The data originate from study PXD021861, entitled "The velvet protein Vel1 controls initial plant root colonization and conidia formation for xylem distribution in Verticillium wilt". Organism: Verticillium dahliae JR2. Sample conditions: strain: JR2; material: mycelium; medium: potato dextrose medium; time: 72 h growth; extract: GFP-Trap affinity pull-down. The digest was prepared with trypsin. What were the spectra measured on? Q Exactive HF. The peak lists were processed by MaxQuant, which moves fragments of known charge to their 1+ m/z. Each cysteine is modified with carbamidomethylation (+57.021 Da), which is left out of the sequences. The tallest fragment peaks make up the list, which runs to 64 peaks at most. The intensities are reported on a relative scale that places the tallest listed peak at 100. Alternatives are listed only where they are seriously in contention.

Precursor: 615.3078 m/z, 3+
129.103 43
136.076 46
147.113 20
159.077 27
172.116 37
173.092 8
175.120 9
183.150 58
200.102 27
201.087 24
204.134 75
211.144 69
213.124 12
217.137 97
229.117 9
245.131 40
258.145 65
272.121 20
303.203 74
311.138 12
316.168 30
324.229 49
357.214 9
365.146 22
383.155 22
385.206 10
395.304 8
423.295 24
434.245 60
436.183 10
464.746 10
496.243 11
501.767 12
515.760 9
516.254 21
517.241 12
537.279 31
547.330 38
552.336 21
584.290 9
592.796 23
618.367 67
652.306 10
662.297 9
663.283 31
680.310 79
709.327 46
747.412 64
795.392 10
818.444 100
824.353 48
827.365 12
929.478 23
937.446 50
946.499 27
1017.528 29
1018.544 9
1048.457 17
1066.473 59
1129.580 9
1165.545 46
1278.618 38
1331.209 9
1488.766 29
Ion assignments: 129.103 (y1-H2O); 136.076 (imm Y); 147.113 (y1); 159.077 (internal AS); 173.092 (internal AE-CO); 200.102 (internal AQ); 201.087 (internal AE); 204.134 (y2); 217.137 (a2); 245.131 (b2); 303.203 (y3); 311.138 (internal YF); 316.168 (b3); 365.146 (internal SNY); 385.206 (internal AEAL); 434.245 (y4); 436.183 (internal ASNY); 464.746 (y9-H2O^2+); 517.241 (b5); 547.330 (y5); 618.367 (y6); 662.297 (b6-H2O); 663.283 (b6-NH3); 680.310 (b6); 747.412 (y7); 818.444 (y8); 827.365 (b7); 929.478 (y9-NH3); 946.499 (y9); 1017.528 (y10)
Interpretation: MLASNYFAQAEALMVGK, probability 0.99
Monoisotopic mass: 1842.9008 Da
Matched intensity: 55%
Cleavages seen: 14 of 16
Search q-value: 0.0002
Order not shown by the fragments: M1-L2, S4-N5